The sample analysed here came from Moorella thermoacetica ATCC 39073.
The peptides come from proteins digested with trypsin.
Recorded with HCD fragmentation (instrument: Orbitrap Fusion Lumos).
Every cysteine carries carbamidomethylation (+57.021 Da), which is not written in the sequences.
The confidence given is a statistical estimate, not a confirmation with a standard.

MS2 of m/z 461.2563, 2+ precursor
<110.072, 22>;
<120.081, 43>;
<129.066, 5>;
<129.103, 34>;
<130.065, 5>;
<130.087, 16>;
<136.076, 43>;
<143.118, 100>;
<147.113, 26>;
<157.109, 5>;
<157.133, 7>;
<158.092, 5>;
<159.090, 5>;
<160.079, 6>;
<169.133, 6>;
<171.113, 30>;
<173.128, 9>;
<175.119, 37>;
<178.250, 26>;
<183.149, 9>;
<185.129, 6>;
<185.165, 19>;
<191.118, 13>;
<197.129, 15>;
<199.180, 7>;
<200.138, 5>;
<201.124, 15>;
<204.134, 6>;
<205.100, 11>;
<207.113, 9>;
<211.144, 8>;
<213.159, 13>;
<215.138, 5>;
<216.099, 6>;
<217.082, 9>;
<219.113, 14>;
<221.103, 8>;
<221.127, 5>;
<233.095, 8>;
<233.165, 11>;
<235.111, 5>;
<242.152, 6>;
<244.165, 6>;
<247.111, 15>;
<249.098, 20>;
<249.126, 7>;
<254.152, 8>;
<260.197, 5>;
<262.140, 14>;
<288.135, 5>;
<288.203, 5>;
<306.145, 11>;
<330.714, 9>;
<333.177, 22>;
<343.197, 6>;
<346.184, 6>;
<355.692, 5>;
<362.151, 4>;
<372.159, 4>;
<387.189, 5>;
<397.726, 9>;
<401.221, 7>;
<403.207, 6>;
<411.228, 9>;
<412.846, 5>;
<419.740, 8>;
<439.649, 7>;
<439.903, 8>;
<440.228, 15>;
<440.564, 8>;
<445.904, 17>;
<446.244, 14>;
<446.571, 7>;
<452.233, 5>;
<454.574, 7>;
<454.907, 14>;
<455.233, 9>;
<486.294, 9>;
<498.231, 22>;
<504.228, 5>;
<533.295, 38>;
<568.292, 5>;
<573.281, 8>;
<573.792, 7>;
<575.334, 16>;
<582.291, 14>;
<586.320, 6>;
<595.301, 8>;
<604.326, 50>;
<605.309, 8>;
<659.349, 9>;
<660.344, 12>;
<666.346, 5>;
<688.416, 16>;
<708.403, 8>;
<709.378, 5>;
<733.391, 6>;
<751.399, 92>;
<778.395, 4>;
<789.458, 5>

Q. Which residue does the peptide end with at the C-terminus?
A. Lysine, written K.

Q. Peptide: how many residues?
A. The peptide is 9 residues long.

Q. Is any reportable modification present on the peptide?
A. None to report.

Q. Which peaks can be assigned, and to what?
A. 147.11 [y1 +K], 262.14 [y2 +D], 333.18 [y3 +A], 533.30 [y5 +SL], 604.33 [y6 +A], 751.40 [y7 +F], 171.11 [b2 +AV], 129.10 [y1-H2O], 130.09 [y1-NH3], 586.32 [y6-H2O], 733.39 [y7-H2O], 143.12 [a2], 288.14 [int. FAS-H2O], 306.15 [int. FAS], 343.20 [int. ASLA], 387.19 [int. SLAD], 120.08 [imm F]

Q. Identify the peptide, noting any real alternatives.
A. AVFASLADK, secure

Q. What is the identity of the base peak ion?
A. The m/z 143.118 peak is a2, meaning the first 2 residues (AV), charge 1+, minus CO.